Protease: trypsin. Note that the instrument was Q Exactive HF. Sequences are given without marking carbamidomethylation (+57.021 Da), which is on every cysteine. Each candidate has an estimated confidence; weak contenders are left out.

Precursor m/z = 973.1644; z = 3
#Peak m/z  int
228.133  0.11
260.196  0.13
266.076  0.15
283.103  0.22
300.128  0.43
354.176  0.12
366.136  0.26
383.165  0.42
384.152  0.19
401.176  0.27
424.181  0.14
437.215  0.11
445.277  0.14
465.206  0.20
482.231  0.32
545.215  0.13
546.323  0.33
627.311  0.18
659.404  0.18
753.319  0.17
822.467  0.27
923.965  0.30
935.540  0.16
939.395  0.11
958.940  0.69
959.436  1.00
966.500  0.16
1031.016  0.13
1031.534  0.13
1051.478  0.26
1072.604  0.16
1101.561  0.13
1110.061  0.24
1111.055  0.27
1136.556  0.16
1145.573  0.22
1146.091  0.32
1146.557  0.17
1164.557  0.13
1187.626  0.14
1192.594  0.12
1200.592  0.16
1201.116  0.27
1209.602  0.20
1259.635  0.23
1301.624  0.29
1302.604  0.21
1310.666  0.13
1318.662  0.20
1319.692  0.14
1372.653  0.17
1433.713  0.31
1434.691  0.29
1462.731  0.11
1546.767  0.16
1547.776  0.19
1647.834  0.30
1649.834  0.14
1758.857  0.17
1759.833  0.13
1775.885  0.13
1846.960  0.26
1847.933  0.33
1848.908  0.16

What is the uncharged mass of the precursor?
Neutral mass: 2916.471 Da; formula: (m/z − 1.00728) × 3.

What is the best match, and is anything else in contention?
1) NGQTVQAGTTIAQTIDMDHLYITANIK [99%]

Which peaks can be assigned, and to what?
m/z 260.196: y2
m/z 445.277: y4
m/z 546.323: y5
m/z 659.404: y6
m/z 822.467: y7
m/z 935.540: y8
m/z 1072.604: y9
m/z 1187.626: y10
m/z 1318.662: y11
m/z 1433.713: y12
m/z 1546.767: y13
m/z 1647.834: y14
m/z 1775.885: y15
m/z 1846.960: y16
m/z 923.965: y16^2
m/z 1031.016: y18^2
m/z 1110.061: y20^2
m/z 1145.573: y21^2
m/z 1209.602: y22^2
m/z 300.128: b3
m/z 401.176: b4
m/z 1301.624: y11-NH3
m/z 1758.857: y15-NH3
m/z 1101.561: y20-NH3^2
m/z 1136.556: y21-H2O^2
m/z 1200.592: y22-H2O^2
m/z 1201.116: y22-NH3^2
m/z 283.103: b3-NH3
m/z 383.165: b4-H2O
m/z 384.152: b4-NH3
m/z 482.231: b5-H2O
m/z 228.133: int. VQ
m/z 1547.776: y13 13C

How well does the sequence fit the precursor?
Computed m/z 973.1623, giving +2.1 ppm error.